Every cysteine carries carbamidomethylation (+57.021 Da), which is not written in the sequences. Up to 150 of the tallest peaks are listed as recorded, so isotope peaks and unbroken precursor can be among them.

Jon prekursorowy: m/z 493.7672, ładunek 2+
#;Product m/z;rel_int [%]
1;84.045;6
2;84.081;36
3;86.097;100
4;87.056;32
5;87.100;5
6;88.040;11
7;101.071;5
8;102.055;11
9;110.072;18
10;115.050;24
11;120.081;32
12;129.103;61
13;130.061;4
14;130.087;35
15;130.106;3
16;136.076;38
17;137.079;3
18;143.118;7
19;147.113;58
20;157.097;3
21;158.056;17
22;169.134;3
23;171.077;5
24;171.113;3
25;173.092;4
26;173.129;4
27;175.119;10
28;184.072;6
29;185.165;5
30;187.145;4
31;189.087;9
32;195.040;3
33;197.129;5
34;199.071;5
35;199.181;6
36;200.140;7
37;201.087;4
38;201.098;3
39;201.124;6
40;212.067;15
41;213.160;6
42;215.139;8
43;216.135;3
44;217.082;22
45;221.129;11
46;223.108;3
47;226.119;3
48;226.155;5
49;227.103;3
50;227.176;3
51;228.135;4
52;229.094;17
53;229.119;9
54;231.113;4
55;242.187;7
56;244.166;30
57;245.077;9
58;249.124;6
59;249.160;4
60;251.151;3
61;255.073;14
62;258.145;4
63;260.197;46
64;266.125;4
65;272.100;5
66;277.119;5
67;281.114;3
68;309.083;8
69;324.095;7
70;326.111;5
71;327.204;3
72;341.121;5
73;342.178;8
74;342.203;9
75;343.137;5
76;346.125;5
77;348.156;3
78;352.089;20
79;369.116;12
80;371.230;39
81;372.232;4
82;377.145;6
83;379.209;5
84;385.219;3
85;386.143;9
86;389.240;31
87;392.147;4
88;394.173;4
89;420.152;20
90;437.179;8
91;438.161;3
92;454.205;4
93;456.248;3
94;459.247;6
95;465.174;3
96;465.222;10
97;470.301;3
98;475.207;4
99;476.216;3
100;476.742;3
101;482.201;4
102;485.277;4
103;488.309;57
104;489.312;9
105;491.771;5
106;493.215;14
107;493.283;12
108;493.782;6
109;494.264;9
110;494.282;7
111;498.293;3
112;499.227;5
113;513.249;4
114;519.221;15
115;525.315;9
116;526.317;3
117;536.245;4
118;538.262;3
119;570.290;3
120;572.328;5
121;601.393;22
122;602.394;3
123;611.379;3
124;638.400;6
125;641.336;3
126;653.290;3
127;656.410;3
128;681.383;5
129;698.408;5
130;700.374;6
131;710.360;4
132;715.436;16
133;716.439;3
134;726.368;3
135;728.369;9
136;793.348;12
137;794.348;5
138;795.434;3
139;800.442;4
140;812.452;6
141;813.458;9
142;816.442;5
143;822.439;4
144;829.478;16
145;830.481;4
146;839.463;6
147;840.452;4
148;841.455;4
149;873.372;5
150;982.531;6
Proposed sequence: [Acetyl]-N[Deamidated]NNIVELK (60%); alternatively [Acetyl]-NNNIVELK picked at isotope +1 (20%); alternatively [Acetyl]-NN[Deamidated]NIVELK (10%)
Precursor neutral mass: 985.520 Da
Peak labels under the best match: imm. E-H2O 84.045, imm. K-NH3 84.081, imm. L/I 86.097, imm. N 87.056, imm. L/I M+1 87.100, imm. E 102.055, y1-H2O+ 129.103, y1-NH3+ 130.087, y1-H2O+ M+1 130.106, y1+ 147.113, y2-H2O+ 242.187, y2+ 260.197, internal NIV 327.204, internal NNI 342.178, internal IVE 342.203, y3-H2O+ 371.230, y3-H2O+ M+1 372.232, y3+ 389.240, internal NIVE 456.248, y4-H2O+ 470.301, y4+ 488.309, y4+ M+1 489.312, y5+ 601.393, y5+ M+1 602.394, y6-NH3+ 698.408, y6+ 715.436, y6+ M+1 716.439, y7-NH3+ 812.452, y7+ 829.478, y7+ M+1 830.481

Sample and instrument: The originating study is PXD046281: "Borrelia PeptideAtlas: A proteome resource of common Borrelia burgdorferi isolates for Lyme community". The sample derives from Borreliella burgdorferi.